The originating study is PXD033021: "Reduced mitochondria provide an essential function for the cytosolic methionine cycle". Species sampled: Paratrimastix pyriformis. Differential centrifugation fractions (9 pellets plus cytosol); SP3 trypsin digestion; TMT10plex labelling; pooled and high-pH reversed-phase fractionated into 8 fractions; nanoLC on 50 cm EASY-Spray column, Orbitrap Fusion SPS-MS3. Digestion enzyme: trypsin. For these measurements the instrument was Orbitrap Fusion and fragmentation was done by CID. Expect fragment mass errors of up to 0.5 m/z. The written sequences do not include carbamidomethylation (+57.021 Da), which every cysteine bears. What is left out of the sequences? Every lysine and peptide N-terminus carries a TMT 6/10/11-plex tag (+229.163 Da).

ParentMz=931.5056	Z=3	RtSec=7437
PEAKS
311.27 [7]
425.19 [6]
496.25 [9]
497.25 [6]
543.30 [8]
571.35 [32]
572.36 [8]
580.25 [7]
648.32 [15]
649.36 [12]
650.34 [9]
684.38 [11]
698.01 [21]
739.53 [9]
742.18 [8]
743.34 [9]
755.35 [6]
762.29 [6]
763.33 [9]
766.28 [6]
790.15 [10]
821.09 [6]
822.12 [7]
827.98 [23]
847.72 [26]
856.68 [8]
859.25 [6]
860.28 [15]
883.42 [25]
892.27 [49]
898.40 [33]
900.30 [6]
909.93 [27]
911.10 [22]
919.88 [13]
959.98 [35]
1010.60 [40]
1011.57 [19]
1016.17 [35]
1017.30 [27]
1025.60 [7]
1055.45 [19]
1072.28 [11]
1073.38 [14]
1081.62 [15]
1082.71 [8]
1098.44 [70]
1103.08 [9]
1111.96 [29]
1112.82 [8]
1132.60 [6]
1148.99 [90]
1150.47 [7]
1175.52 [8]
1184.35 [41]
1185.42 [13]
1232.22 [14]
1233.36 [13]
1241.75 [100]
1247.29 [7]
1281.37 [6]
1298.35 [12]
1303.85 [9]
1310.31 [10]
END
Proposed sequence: LSLPVSGAASSGPEGTAAPSAALPEAVR
How sure: 90%
Modified residues: only the fixed ones; Monoisotopic mass: 2791.4919 Da; Explained intensity: 30%; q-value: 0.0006; Source protein: U3 small nucleolar RNA-associated protein 12 (PAPYR_6107, A0ABQ8UIC0); Location: 533-560; Taxon: Paratrimastix pyriformis; Stretches of unproven order: L1-L3, P4-V5, S6-G7, S10-E14, G15-T16, P19-A21, P24-R28
Fragment matches: 892.27 b18(2+); 1010.60 y10; 571.35 y5; 1111.96 b23(2+); 847.72 b17-18(2+); 883.42 b7; 1011.57 y10 isotope; 1055.45 b22(2+); 1081.62 y11; 919.88 y20(2+); 684.38 y6; 739.53 b5; 543.30 b3; 1082.71 y11 isotope; 742.18 b14(2+); 856.68 b17(2+); 572.36 y5 isotope; 1025.60 b9; 755.35 y7; 821.09 b16(2+)